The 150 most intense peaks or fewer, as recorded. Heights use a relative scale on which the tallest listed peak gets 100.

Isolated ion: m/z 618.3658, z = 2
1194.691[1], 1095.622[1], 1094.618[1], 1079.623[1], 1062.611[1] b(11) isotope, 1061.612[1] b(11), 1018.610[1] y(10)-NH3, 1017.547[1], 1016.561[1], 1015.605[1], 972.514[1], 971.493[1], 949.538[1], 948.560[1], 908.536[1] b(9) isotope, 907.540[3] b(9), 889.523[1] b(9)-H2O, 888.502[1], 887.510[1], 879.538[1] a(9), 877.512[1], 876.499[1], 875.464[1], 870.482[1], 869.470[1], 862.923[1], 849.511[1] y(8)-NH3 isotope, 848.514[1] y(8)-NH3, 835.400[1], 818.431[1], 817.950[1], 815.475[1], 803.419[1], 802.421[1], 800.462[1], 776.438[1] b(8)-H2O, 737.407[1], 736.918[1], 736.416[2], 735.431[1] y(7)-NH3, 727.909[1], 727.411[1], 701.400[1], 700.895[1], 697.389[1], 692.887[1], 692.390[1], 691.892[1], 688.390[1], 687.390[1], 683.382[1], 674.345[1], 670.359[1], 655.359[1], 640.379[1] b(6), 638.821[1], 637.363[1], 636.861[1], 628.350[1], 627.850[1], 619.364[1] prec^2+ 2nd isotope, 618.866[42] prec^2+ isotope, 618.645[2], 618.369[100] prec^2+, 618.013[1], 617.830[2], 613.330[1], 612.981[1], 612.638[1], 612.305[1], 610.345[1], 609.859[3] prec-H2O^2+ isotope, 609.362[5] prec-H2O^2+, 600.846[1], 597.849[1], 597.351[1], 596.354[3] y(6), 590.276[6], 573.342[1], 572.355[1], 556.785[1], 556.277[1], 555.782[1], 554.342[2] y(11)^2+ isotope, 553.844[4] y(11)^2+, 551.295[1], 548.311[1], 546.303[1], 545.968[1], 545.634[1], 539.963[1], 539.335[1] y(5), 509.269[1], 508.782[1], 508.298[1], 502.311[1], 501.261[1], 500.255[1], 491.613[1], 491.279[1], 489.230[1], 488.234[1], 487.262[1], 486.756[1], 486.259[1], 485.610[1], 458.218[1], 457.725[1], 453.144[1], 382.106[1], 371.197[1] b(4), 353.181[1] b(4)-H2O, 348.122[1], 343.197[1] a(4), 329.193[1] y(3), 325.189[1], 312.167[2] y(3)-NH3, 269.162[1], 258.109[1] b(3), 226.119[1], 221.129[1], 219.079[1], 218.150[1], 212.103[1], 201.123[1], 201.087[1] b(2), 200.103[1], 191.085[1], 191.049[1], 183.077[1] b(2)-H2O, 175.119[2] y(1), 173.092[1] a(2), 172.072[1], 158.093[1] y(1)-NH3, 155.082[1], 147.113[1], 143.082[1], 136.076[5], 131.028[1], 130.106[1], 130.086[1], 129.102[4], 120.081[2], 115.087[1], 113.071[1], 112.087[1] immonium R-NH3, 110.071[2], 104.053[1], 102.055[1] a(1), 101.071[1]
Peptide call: EAGLLRGPLPGR
Probability: 0.99
Other possibilities: n/a
PTMs: none; Chemical formula: C54H94N18O15; Intensity explained: 70%; Backbone bonds with an ion: 8 of 11; Protein match: Glycosyl transferase family 8 (Amuc_0753, B2UQ54); Protein positions: 283-294; Taxon: Akkermansia muciniphila; Precursor neutral mass: 1234.717 Da; Residues whose order the peaks leave open: L5-R6, P8-L9, P10-G11

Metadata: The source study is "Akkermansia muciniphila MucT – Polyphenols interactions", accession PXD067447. The sample was obtained from Akkermansia muciniphila ATCC BAA-835. Recorded for this sample: strain: MucT (ATCC BAA-835); material: cells; medium: basal medium; treatment: vehicle control; time: 12 h. The proteins had been digested by trypsin. The peptide ions were fragmented by HCD; the mass spectrometer was Orbitrap Exploris 480.